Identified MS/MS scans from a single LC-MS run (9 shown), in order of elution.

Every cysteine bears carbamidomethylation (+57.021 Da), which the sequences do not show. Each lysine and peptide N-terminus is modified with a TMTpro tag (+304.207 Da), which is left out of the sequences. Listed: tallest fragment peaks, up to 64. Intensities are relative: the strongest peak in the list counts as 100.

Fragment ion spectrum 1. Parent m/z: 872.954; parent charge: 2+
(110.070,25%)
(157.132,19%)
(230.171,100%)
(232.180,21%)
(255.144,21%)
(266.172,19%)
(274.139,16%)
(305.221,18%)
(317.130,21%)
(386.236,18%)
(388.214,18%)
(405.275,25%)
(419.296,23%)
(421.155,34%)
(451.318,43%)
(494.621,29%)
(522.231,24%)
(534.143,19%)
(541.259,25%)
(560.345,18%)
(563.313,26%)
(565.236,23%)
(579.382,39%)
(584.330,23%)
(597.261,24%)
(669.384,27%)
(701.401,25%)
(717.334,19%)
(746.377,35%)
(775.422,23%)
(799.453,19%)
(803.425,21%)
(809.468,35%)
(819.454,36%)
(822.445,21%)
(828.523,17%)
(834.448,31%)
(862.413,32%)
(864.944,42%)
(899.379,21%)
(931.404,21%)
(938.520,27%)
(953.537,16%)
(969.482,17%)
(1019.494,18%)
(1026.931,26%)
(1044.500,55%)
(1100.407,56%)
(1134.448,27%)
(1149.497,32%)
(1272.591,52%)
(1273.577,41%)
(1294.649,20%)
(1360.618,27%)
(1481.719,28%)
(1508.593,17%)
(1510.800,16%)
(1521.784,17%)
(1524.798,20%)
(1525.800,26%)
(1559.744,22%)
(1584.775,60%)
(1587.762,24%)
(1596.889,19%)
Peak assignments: 451.318 (y1), 579.382 (y2), 809.468 (y4), 938.520 (y5), 1294.649 (y8-H2O), 1019.494 (b6-H2O), 1149.497 (b7-NH3), 405.275 (a1)
Putative peptide: QENMETEQK, probability 90%

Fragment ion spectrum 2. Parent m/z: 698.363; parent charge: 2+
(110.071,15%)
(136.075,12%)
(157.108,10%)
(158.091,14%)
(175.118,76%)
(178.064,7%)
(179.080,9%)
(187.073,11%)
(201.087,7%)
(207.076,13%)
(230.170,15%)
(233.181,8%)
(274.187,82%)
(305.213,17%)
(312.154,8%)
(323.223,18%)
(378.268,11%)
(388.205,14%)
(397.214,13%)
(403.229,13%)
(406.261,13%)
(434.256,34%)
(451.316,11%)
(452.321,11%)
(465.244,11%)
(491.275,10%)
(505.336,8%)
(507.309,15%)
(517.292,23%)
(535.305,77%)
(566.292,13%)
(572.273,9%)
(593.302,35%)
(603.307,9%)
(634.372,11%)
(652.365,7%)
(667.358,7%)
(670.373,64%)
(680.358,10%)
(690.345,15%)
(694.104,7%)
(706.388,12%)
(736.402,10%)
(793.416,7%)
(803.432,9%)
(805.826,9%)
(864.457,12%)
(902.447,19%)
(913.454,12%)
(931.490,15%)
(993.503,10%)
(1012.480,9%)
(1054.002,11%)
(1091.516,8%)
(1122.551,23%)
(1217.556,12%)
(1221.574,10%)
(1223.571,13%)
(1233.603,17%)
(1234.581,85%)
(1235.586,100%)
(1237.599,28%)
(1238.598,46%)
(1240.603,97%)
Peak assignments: 175.118 (y1), 274.187 (y2), 403.229 (y3), 603.307 (y5), 690.345 (y6), 803.432 (y7), 931.490 (y8), 465.244 (b1), 593.302 (b2), 706.388 (b3), 793.416 (b4), 864.457 (b5), 993.503 (b6), 1122.551 (b7), 157.108 (y1-H2O), 158.091 (y1-NH3), 305.213 (tag ion)
Putative peptide: CQLSAEEVR, probability 99%

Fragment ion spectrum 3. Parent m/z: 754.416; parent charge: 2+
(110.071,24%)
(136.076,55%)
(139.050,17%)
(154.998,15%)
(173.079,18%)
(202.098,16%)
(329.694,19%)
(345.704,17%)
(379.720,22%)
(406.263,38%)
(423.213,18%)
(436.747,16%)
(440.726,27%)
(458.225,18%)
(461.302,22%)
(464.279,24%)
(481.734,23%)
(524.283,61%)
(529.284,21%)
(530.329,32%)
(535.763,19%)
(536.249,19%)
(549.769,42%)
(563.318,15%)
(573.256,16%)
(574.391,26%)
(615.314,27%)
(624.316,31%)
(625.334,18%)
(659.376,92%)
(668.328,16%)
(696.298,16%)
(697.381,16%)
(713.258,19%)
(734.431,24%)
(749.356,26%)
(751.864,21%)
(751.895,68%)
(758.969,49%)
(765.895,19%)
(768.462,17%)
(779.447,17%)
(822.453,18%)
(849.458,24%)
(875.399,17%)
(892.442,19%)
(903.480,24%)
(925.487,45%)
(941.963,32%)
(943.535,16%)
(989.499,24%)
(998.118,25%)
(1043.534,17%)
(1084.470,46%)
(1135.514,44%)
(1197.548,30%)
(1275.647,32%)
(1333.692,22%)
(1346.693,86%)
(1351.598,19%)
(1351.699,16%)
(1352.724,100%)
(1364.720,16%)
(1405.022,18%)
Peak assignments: 530.329 (y4), 659.376 (y5), 989.499 (y8), 406.263 (b1), 734.431 (b4), 849.458 (b5), 1333.692 (b9)
Putative peptide: TISQDEILER, probability 90%

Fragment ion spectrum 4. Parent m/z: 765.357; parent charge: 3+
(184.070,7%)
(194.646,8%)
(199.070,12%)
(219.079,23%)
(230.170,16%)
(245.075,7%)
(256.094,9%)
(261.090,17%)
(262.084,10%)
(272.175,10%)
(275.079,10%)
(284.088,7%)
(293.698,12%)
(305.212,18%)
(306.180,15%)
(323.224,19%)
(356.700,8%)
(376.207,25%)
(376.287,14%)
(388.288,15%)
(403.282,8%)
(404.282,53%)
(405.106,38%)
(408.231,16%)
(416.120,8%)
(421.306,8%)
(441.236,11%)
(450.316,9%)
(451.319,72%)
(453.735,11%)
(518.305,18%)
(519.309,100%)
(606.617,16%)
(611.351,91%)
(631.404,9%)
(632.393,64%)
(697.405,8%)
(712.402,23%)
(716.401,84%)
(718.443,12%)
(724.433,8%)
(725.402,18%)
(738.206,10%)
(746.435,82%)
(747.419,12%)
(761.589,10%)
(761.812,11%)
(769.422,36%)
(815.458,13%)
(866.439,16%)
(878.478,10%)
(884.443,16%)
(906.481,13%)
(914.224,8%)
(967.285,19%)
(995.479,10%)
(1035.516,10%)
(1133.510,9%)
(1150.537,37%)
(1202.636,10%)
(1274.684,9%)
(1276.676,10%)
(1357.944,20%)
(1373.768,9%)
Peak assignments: 451.319 (y1), 611.351 (y2), 306.180 (y2++), 712.402 (y3), 356.700 (y3++), 769.422 (y4), 884.443 (y5), 404.282 (b1), 519.309 (b2), 632.393 (b3), 746.435 (b4), 906.481 (b5), 1035.516 (b6), 1150.537 (b7), 376.207 (y4-H2O++), 866.439 (y5-H2O), 995.479 (y6-H2O), 1133.510 (b7-NH3), 376.287 (a1), 718.443 (a4), 878.478 (a5), 245.075 (internal ED), 261.090 (internal ME), 262.084 (internal TC), 275.079 (internal NC), 405.106 (internal CED), 305.212 (tag ion)
Putative peptide: VDINCEDMEDGTCK, probability 99%

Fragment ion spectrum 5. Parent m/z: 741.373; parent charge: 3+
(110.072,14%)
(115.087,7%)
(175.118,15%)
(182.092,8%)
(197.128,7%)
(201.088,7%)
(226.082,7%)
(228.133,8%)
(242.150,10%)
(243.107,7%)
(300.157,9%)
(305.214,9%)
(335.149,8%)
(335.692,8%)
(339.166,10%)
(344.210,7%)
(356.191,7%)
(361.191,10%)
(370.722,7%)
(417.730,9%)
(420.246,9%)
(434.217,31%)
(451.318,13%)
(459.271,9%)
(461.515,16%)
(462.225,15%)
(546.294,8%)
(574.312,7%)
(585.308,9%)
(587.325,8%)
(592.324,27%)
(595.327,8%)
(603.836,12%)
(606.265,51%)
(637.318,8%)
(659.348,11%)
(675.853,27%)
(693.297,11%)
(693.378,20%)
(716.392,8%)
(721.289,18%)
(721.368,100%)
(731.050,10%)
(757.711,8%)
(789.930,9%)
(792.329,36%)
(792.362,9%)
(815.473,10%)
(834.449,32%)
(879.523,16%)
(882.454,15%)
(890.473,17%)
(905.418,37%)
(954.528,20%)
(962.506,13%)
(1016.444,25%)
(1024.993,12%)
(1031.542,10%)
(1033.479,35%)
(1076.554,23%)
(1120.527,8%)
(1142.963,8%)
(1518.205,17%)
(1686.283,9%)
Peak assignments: 175.118 (y1), 335.149 (y2), 434.217 (y3), 606.265 (y5), 721.289 (y6), 792.329 (y7), 905.418 (y8), 1033.479 (y9), 420.246 (b1), 592.324 (b3), 721.368 (b4), 834.449 (b5), 962.506 (b6), 1076.554 (b7), 1016.444 (y9-NH3), 574.312 (b3-H2O), 228.133 (internal NI), 242.150 (internal IQ), 243.107 (internal QN), 300.157 (internal IAD), 356.191 (internal IQN), 305.214 (tag ion)
Putative peptide: DATEIQNIQIADGDVCR, probability 99%

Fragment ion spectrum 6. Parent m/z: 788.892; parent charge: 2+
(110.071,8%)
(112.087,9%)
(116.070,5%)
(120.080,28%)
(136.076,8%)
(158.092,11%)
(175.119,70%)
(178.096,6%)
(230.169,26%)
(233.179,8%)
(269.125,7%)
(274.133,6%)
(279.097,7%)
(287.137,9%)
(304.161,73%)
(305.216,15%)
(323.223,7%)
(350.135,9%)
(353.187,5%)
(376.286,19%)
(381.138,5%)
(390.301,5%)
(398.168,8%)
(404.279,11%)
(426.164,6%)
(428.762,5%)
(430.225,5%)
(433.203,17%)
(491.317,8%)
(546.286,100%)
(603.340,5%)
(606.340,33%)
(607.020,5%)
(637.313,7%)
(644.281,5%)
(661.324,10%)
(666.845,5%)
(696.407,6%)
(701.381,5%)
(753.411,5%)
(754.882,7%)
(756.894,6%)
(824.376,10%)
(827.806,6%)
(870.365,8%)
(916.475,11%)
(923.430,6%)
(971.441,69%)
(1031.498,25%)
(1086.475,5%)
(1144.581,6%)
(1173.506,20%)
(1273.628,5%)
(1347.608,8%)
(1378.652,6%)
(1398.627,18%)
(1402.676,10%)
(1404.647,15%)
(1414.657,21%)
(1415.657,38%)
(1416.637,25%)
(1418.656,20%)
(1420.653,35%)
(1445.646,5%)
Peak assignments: 175.119 (y1), 304.161 (y2), 433.203 (y3), 546.286 (y4), 661.324 (y5), 824.376 (y6), 971.441 (y7), 1086.475 (y8), 1173.506 (y9), 404.279 (b1), 491.317 (b2), 606.340 (b3), 753.411 (b4), 916.475 (b5), 1031.498 (b6), 1144.581 (b7), 1273.628 (b8), 1402.676 (b9), 158.092 (y1-NH3), 287.137 (y2-NH3), 644.281 (y5-NH3), 376.286 (a1), 279.097 (internal YD), 350.135 (internal SDF), 426.164 (internal DFY), 112.087 (immonium R-NH3), 120.080 (immonium F), 136.076 (immonium Y), 305.216 (tag ion)
Putative peptide: VSDFYDIEER, probability 99%

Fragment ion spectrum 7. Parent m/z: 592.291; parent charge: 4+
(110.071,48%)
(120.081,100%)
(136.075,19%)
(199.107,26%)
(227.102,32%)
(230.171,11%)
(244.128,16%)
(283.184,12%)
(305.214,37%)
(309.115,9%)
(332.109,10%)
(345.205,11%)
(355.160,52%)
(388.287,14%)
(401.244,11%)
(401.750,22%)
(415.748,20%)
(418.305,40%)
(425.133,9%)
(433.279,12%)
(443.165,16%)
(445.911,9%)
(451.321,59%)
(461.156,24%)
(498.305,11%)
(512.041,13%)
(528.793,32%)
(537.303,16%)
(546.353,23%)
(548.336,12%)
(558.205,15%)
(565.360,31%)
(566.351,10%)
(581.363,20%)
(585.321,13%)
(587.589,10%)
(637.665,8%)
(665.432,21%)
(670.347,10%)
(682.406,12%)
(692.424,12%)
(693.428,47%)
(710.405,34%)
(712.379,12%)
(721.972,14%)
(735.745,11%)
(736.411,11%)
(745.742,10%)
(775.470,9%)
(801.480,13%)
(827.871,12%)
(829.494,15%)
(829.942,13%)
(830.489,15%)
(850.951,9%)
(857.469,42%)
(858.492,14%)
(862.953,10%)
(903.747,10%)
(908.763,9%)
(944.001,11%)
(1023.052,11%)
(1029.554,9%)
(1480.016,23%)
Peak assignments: 451.321 (y1), 565.360 (y2), 283.184 (y2++), 418.305 (b1), 581.363 (b2), 710.405 (b3), 857.469 (b4), 548.336 (y2-NH3), 682.406 (a3), 332.109 (internal TDD), 558.205 (internal PETDD), 120.081 (immonium F), 136.075 (immonium Y), 305.214 (tag ion)
Putative peptide: IYEFPETDDEEENK, probability 90%

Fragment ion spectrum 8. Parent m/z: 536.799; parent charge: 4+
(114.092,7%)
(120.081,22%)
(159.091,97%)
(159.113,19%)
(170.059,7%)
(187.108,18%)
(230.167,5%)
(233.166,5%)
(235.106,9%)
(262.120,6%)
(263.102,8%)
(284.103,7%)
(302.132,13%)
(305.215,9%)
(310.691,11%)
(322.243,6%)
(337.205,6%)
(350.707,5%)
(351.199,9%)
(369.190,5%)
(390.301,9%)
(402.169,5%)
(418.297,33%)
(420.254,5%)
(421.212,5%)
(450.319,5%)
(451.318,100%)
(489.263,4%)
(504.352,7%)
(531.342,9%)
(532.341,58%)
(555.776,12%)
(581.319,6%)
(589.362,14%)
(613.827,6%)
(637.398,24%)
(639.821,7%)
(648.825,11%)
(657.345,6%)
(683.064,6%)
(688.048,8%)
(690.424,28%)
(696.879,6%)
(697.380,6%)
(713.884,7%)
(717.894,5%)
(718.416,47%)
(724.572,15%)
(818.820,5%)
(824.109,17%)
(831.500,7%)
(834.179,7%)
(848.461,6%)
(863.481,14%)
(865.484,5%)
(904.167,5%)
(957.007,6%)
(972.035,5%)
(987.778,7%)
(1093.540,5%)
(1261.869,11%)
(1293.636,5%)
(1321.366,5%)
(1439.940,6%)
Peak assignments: 451.318 (y1), 637.398 (y2), 865.484 (y4), 613.827 (y7++), 657.345 (y8++), 713.884 (y9++), 418.297 (b1), 532.341 (b2), 718.416 (b3), 831.500 (b4), 310.691 (y2-NH3++), 848.461 (y4-NH3), 555.776 (y6-NH3++), 648.825 (y8-NH3++), 390.301 (a1), 690.424 (a3), 159.113 (internal SV-CO), 187.108 (internal SV), 235.106 (internal DF-CO), 262.120 (internal FN), 263.102 (internal DF), 302.132 (internal SVD), 120.081 (immonium F), 159.091 (immonium W), 305.215 (tag ion)
Putative peptide: LNWLSVDFNNWK, probability 99%

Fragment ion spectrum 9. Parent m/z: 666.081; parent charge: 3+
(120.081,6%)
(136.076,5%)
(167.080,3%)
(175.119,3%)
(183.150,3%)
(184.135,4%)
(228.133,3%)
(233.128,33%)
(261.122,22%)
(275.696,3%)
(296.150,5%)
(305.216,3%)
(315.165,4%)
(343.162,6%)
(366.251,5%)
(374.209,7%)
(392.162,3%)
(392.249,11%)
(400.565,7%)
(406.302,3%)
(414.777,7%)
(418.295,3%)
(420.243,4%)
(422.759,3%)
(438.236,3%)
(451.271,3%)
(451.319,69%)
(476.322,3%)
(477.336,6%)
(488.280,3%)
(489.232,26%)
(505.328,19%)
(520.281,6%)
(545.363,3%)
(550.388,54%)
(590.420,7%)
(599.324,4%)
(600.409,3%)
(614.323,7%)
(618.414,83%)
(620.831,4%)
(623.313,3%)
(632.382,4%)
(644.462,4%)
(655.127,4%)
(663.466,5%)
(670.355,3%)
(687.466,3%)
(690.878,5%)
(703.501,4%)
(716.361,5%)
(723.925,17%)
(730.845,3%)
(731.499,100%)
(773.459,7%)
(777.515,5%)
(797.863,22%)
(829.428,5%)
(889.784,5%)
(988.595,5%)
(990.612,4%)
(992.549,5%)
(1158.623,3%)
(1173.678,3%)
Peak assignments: 451.319 (y1), 550.388 (y2), 275.696 (y2++), 663.466 (y3), 777.515 (y4), 392.249 (b1), 505.328 (b2), 618.414 (b3), 731.499 (b4), 988.595 (y6-NH3), 600.409 (b3-H2O), 477.336 (a2), 590.420 (a3), 703.501 (a4), 228.133 (internal NL), 233.128 (internal PY-CO), 261.122 (internal PY), 343.162 (internal LDN), 374.209 (internal IPY), 489.232 (internal PYLD), 716.361 (internal PYLDNL), 136.076 (immonium Y), 305.216 (tag ion)
Putative peptide: SLLIPYLDNLVK, probability 99%

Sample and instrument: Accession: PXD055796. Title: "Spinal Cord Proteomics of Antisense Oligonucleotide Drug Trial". Sample origin: Homo sapiens. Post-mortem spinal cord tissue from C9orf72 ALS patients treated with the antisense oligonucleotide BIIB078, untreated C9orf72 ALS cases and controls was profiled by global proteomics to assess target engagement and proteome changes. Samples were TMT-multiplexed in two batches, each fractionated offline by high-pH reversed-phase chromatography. Sample conditions: run type: fraction series; material: spinal cord tissue; extract: high-pH reversed-phase peptide fraction; fraction: 43. The protease here was trypsin. Instrument: Orbitrap Astral, HCD.